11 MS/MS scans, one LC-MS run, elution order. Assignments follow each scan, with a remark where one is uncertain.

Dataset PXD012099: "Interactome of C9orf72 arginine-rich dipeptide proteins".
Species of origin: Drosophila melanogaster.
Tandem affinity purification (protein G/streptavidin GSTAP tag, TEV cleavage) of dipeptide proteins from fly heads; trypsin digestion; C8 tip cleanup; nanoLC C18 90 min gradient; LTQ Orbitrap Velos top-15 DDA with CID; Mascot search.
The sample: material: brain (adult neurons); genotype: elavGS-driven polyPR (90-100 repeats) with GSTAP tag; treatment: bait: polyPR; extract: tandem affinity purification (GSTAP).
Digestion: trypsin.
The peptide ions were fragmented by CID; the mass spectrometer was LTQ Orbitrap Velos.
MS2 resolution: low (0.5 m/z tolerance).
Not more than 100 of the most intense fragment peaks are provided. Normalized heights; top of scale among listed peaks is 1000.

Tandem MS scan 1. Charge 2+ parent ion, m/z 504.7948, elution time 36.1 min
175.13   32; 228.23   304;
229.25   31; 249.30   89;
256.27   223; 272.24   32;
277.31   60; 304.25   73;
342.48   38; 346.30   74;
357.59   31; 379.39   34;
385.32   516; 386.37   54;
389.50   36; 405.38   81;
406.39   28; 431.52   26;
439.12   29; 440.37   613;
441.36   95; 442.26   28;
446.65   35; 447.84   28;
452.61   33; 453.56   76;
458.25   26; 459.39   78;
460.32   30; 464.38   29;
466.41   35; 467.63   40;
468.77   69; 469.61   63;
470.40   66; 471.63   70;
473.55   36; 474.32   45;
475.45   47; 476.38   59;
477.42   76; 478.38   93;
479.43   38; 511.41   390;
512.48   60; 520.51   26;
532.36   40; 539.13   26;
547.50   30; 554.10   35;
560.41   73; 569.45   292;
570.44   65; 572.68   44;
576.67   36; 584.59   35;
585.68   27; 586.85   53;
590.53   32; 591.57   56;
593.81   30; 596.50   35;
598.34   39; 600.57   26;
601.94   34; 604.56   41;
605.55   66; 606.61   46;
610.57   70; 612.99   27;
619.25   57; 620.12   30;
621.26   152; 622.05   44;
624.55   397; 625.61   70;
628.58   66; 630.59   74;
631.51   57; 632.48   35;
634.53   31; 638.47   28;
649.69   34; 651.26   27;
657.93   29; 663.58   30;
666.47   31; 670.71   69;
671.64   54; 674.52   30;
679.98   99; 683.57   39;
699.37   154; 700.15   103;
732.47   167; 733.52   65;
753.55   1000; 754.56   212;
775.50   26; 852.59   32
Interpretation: (+57.02)-VVEIAPAPR (90%)
Modifications: carbamidomethylation on the N-terminus; Precursor error: -1.3 ppm; Protein's organism: Drosophila melanogaster
Fragment assignments:
y1: 175.13
a2: 228.23
b2: 256.27
y2: 272.24
b3: 385.32
b3 13C: 386.37
y4: 440.37
y4 13C: 441.36
y5: 511.41
y5 13C: 512.48
b5: 569.45
b5 13C: 570.44
y6: 624.55
y6 13C: 625.61
b6: 666.47
y7: 753.55
y7 13C: 754.56
y8: 852.59

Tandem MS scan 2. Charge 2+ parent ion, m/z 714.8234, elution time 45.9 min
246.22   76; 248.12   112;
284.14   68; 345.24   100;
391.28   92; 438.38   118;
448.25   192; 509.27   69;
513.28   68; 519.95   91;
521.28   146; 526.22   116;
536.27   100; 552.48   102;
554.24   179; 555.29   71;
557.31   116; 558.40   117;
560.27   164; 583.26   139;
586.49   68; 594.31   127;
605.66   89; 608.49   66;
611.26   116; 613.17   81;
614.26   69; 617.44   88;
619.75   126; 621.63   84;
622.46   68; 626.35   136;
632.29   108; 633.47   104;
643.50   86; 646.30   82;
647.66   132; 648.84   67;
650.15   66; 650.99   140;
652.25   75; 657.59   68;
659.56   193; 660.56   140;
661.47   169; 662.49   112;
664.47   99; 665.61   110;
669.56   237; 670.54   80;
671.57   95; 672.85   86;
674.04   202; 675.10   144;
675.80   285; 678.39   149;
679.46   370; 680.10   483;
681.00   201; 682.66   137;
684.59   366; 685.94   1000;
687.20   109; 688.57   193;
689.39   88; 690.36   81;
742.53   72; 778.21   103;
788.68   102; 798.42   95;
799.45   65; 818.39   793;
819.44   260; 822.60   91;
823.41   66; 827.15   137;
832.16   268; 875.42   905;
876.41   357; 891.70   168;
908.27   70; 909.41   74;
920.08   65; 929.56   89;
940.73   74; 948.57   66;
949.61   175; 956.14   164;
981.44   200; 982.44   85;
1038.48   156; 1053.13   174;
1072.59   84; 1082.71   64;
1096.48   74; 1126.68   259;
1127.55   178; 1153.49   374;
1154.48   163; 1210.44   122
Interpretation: AFGD(+57.02)YPAEYNPK (30%) or AFGDYPAE(+57.02)YNPK (20%) or (+57.02)-AFGDYPAEYNPK (15%) or another sequence or form (35%)
Fragment assignments (best match):
a3: 248.12
b4: 448.25
y4: 521.28
a5: 583.26
b5: 611.26
y5-H2O: 632.29
y5: 650.15
y11²⁺: 679.46
y7: 818.39
y7 13C: 819.44
b8: 908.27
y8: 981.44
y8 13C: 982.44
y9: 1153.49
y9 13C: 1154.48
y10: 1210.44

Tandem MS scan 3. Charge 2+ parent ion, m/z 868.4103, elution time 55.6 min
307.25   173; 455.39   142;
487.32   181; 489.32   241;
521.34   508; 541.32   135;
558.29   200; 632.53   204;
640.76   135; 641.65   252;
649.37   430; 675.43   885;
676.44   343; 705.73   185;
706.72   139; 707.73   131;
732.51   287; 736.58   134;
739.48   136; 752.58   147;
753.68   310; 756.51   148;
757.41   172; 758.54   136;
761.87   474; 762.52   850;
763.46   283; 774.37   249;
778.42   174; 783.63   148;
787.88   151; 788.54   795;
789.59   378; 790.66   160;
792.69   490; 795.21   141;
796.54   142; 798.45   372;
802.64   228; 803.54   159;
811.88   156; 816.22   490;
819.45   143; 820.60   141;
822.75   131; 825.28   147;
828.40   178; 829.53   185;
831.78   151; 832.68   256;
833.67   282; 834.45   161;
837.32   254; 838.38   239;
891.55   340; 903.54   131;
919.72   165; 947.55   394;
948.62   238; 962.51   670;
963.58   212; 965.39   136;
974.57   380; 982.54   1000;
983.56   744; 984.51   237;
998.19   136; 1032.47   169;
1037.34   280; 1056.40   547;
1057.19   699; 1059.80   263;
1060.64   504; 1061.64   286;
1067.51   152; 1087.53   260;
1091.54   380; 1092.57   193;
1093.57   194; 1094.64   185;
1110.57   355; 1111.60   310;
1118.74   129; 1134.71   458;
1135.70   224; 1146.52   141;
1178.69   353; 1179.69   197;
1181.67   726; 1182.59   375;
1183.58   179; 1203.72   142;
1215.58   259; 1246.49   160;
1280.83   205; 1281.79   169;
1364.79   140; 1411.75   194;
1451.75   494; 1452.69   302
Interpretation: (+57.02)-NLSDASEAELQTIC(+57.02)K (50%) or NLSD(+57.02)ASEAELQTIC(+57.02)K (10%) or another sequence or form (40%)
Fragment assignments (best match):
y2: 307.25
b4: 487.32
y4: 521.34
b5-NH3: 541.32
b5: 558.29
y5: 649.37
b7-NH3: 757.41
y6: 762.52
y6 13C: 763.46
b7: 774.37
b8-NH3: 828.40
y7: 891.55
y8: 962.51
y8 13C: 963.58
b9: 974.57
b10: 1087.53
y9: 1091.54
y9 13C: 1092.57
y10: 1178.69
y10 13C: 1179.69
b11: 1215.58
y12: 1364.79
b13-H2O: 1411.75
y13: 1451.75
y13 13C: 1452.69

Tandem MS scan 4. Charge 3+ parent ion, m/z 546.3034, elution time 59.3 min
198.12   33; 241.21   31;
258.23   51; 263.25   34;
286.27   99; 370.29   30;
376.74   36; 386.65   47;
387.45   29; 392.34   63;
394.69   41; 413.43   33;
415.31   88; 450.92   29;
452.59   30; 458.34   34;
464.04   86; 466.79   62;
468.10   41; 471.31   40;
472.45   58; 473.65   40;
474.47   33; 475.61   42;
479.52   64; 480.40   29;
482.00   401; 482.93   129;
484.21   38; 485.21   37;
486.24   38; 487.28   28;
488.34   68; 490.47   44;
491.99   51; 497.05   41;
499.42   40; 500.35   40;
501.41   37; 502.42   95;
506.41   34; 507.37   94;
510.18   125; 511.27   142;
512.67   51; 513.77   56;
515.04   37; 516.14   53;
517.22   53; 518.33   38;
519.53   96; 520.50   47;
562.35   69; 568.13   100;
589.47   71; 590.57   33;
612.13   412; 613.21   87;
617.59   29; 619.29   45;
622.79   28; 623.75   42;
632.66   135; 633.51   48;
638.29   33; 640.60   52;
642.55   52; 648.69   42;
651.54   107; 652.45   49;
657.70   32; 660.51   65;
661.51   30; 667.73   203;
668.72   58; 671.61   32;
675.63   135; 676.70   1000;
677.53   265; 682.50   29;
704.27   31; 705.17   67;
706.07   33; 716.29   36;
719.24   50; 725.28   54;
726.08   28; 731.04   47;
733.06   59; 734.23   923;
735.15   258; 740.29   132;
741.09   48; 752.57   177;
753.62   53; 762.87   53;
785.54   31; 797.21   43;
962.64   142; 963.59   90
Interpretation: (+57.02)-LDEFLPIYSQVKK (60%) or LD(+57.02)EFLPIYSQVKK (10%) or another sequence or form (30%)
Fragment assignments (best match):
b2: 286.27
b3: 415.31
y8²⁺: 482.00
y4: 502.42
b4: 562.35
y5: 589.47
y5 13C: 590.57
y10²⁺: 612.13
b10²⁺: 632.66
y11-H2O²⁺: 667.73
y11²⁺: 676.70
y12²⁺: 734.23
y6: 752.57
y6 13C: 753.62
y8: 962.64
y8 13C: 963.59

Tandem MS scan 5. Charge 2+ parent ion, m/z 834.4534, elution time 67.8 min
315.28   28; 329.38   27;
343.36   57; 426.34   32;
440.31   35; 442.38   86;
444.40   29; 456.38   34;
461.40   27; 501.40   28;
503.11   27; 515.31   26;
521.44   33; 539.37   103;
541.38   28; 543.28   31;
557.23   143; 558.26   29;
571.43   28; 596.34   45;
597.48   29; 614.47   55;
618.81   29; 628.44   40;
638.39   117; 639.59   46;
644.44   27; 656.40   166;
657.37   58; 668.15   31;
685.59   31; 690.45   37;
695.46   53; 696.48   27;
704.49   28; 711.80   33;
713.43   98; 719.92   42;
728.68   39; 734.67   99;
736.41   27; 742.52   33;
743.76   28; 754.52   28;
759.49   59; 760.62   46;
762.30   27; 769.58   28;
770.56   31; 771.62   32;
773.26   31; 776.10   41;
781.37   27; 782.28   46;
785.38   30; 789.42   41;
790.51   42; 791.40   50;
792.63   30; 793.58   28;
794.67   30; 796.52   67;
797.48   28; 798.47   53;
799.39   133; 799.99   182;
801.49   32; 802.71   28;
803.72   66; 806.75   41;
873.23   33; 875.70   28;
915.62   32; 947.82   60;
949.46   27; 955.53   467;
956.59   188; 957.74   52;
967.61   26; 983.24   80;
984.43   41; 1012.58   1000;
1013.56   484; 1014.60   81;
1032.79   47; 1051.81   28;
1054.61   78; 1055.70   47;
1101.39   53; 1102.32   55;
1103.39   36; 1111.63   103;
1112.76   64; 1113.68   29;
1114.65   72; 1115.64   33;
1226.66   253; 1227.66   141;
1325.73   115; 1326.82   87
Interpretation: unknown

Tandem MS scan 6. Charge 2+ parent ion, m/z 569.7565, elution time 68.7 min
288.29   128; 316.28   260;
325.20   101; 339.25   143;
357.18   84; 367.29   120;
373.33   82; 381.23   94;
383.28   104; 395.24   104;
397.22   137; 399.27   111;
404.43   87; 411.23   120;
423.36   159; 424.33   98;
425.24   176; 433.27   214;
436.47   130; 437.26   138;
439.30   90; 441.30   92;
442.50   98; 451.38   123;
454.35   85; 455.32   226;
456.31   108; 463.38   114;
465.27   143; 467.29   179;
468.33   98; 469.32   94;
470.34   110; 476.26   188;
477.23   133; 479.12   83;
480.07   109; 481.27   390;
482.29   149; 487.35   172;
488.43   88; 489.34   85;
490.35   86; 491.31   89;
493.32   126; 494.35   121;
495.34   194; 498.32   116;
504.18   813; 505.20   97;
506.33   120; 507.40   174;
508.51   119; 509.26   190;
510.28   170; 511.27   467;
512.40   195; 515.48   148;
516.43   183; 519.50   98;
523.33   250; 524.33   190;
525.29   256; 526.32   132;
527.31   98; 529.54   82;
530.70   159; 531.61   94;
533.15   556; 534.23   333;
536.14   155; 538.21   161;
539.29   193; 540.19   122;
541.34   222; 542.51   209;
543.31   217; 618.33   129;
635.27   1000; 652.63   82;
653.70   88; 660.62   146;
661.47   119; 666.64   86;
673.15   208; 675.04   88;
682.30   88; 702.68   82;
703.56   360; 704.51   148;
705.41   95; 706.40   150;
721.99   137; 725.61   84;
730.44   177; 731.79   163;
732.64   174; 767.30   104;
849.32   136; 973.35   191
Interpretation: (+57.02)-FDLAPENEF (35%) or another sequence or form (65%)
Fragment assignments:
b3: 433.27
b4: 504.18
b4 13C: 505.20
y4: 538.21
y5: 635.27
y6: 706.40
b6: 730.44
b8: 973.35

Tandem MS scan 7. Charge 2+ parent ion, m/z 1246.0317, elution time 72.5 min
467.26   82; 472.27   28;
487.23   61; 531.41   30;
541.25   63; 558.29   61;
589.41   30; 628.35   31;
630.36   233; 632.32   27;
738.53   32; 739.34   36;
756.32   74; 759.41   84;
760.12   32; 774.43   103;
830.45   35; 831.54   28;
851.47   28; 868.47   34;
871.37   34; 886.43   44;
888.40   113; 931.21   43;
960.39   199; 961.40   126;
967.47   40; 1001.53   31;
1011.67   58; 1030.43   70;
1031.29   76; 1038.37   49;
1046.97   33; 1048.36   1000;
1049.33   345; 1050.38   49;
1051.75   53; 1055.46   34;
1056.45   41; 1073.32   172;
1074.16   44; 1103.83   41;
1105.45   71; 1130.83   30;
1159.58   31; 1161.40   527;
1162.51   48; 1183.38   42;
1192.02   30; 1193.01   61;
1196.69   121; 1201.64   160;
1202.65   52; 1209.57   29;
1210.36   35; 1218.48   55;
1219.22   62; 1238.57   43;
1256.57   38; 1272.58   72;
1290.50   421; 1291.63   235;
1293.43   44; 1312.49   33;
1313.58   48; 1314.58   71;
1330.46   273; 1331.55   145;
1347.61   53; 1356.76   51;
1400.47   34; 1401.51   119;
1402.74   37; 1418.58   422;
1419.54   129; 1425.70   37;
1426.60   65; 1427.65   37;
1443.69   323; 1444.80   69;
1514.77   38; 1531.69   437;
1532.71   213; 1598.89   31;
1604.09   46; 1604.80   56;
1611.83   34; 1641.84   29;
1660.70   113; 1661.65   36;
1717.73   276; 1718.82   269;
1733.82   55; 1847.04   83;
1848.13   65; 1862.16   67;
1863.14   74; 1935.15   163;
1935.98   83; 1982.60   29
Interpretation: (+57.02)-NLSDASEGELQEIC(+57.02)EEYYER (55%) or NLSD(+57.02)ASEGELQEIC(+57.02)EEYYER (15%) or another sequence or form (30%)
Fragment assignments (best match):
y3: 467.26
b4: 487.23
b5-NH3: 541.25
b5: 558.29
b6-NH3: 628.35
y4: 630.36
b7-H2O: 756.32
y5: 759.41
b7: 774.43
y6-NH3: 871.37
y6: 888.40
b9: 960.39
b9 13C: 961.40
y15²⁺: 967.47
y7-H2O: 1030.43
y7-NH3: 1031.29
y7: 1048.36
y7 13C: 1049.33
b10-H2O: 1055.46
b10-NH3: 1056.45
b10: 1073.32
b10 13C: 1074.16
y8: 1161.40
y8 13C: 1162.51
b11: 1201.64
b11 13C: 1202.65
y9-H2O: 1272.58
y9: 1290.50
y9 13C: 1291.63
b12-H2O: 1312.49
b12-NH3: 1313.58
b12: 1330.46
b12 13C: 1331.55
y10-NH3: 1401.51
y10: 1418.58
y10 13C: 1419.54
b13-H2O: 1425.70
b13-NH3: 1426.60
b13-NH3 13C: 1427.65
b13: 1443.69
b13 13C: 1444.80
y11: 1531.69
y11 13C: 1532.71
y12: 1660.70
y12 13C: 1661.65
y13: 1717.73
y13 13C: 1718.82

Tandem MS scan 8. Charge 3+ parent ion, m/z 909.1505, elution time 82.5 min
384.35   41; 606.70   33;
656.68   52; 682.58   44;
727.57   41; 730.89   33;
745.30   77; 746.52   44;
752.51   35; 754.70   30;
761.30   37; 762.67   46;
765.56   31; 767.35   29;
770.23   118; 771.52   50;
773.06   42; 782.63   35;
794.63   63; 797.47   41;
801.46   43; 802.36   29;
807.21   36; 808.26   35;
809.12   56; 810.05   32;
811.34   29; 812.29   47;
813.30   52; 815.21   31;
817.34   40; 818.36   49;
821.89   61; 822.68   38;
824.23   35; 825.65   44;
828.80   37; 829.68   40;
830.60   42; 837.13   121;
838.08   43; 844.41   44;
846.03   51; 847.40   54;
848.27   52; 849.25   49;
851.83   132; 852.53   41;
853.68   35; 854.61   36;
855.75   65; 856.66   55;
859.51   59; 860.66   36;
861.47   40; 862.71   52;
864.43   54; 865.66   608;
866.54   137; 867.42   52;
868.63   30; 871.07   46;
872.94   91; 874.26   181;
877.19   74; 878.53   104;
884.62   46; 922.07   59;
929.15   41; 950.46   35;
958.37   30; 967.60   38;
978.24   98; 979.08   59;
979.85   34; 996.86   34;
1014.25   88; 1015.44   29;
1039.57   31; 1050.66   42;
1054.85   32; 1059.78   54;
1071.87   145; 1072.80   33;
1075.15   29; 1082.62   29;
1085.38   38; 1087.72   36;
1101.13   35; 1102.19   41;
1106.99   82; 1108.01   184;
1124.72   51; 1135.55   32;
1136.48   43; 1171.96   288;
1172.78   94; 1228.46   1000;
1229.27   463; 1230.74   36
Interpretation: (+57.02)-NVLEADALLGAIDGISQSQVQEAAKK (35%) or another sequence or form (65%)
Fragment assignments:
b3: 384.35
b7: 770.23
y16²⁺: 837.13
y17²⁺: 865.66
y20²⁺: 1014.25
y21²⁺: 1071.87
y22²⁺: 1106.99
b11: 1124.72
y23²⁺: 1171.96
y24²⁺: 1228.46

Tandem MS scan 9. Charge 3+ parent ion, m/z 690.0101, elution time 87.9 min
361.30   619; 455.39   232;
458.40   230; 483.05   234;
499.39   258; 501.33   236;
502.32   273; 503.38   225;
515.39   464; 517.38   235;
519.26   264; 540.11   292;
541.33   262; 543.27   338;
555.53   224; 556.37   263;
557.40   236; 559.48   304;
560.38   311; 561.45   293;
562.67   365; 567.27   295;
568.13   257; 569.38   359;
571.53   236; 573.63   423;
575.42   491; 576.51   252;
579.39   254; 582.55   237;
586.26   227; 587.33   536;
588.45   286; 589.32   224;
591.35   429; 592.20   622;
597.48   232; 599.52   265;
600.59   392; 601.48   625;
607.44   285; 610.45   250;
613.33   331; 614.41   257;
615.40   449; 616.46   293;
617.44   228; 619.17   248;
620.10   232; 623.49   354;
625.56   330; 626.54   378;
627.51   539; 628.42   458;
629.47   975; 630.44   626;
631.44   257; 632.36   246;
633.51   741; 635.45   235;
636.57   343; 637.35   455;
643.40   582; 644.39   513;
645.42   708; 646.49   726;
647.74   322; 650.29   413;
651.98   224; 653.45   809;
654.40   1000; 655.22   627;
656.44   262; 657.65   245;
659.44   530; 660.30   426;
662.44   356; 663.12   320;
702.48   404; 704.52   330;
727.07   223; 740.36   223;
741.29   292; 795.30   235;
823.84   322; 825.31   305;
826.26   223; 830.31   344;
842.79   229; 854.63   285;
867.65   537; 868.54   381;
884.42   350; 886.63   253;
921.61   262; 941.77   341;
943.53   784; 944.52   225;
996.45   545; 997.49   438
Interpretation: RSDLDDQLKEYITEWR selected as M+1 (99%)
Modifications: none
Fragment assignments:
y2: 361.30
b5: 587.33
y4: 591.35
y5: 704.52
y6: 867.65
y6 13C: 868.54
b8: 943.53
b8 13C: 944.52
y7: 996.45
y7 13C: 997.49

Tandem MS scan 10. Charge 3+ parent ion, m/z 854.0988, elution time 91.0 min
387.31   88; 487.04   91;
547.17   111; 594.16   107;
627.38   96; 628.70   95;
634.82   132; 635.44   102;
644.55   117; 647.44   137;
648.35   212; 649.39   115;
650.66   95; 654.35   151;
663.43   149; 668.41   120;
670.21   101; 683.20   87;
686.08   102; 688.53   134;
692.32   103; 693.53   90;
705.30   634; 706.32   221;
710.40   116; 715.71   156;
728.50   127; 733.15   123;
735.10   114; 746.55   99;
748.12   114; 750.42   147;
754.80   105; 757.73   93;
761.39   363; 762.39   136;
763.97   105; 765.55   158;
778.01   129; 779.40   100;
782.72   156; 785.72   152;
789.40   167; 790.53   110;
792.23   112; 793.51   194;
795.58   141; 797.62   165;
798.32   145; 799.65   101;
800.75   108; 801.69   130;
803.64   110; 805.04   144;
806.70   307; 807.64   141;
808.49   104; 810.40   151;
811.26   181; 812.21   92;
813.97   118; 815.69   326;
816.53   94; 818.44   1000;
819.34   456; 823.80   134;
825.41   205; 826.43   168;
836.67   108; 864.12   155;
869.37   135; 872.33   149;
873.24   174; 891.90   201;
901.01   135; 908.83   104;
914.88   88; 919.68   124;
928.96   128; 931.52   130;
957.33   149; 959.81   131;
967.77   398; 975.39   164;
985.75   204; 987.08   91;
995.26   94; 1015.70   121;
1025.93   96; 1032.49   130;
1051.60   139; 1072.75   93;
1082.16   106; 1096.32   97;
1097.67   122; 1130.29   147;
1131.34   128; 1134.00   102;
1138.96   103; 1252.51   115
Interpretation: VAIDDITPIDKAFETLLND(+57.02)EDR (25%) or VAIDDITPIDKAFETLLNDE(+57.02)DR (25%) or VAIDDITPIDKAFETLLNDED(+57.02)R (20%) or another sequence or form (30%)
Fragment assignments (best match):
b6: 627.38
y5: 705.30
y5 13C: 706.32
b7-H2O: 710.40
b7: 728.50
b15-H2O²⁺: 806.70
b15²⁺: 815.69
y6: 818.44
y6 13C: 819.34
b8: 825.41
y7: 931.52
y16²⁺: 967.77
b18²⁺: 985.75
y8: 1032.49

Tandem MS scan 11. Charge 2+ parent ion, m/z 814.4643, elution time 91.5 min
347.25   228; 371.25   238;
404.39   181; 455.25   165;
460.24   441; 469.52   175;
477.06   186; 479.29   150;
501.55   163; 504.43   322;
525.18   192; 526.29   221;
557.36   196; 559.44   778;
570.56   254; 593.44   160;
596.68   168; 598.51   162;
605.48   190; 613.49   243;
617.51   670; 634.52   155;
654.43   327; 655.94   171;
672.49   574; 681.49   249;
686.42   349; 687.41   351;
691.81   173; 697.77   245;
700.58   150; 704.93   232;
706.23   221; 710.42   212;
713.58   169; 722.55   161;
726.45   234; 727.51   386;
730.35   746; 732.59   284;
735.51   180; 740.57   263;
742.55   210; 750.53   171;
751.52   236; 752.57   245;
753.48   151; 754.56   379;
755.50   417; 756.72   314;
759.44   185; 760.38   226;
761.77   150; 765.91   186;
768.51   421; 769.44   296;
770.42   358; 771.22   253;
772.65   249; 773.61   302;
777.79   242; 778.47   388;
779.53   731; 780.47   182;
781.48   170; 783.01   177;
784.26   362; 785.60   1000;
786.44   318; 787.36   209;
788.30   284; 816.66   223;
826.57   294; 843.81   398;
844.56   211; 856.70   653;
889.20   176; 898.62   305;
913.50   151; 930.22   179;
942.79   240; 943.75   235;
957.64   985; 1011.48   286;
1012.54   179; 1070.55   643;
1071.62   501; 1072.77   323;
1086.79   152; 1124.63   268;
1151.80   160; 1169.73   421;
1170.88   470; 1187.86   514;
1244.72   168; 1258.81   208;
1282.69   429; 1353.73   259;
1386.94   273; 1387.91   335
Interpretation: LASE(+57.02)VEVLIIDLEK (50%) or (+57.02)-LASEVEVLIIDLEK (15%) or another sequence or form (35%)
Fragment assignments (best match):
y4: 504.43
b5: 557.36
y5: 617.51
b6: 686.42
y6-NH3 or y12-H2O²⁺: 713.58
y12²⁺: 722.55
y6: 730.35
b7: 785.60
b7 13C: 786.44
y7: 843.81
b8: 898.62
y8: 942.79
b10: 1124.63
y10: 1170.88